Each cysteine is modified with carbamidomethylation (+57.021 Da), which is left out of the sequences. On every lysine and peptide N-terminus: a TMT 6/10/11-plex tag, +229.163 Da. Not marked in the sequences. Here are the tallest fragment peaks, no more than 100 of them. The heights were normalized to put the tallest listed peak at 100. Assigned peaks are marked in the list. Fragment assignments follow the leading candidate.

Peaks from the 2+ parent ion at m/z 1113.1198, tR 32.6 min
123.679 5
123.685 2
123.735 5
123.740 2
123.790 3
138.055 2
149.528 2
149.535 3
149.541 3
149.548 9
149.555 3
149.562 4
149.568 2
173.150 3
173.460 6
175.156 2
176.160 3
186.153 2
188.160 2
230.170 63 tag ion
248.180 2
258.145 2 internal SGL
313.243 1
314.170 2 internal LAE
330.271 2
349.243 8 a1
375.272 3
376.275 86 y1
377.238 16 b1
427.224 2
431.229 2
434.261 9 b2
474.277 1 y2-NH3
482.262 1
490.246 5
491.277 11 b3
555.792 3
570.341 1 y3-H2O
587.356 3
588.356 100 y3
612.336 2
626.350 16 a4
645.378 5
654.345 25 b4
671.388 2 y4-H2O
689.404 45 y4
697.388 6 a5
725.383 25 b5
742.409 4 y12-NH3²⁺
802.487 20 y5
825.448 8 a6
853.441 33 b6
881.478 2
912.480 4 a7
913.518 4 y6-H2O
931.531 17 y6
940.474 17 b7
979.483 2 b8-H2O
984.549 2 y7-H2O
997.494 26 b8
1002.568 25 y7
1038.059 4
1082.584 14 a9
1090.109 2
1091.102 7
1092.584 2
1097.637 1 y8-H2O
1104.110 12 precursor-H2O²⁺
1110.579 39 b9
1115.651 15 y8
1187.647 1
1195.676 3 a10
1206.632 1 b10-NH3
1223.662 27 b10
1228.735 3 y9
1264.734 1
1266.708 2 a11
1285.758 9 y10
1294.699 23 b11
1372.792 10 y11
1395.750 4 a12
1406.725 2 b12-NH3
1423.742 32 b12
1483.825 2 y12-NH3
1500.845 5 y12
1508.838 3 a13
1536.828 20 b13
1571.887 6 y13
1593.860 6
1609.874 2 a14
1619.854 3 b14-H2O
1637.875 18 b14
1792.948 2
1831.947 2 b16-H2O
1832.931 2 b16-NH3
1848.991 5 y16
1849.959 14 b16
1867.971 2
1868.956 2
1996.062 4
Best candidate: FGGYAQSGLLAEITPDK (0.99)
Formula: C96[13C]8H163N21[15N]2O30
Calculated monoisotopic mass: 2224.2145 Da
Error: +4.7 ppm
Matched intensity: 87%
Bonds covered: 15 of 16
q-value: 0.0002
Protein match: Maltose/maltodextrin-binding periplasmic protein (malE, P0AEX9)
Protein's organism: Escherichia coli
Precursor neutral mass: 2224.225 Da

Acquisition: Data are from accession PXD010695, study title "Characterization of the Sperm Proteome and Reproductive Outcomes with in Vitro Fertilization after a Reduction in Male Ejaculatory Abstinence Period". Taxonomy: Homo sapiens. Proteins were digested with trypsin. Fragment spectra were generated by HCD and measured on Orbitrap Fusion.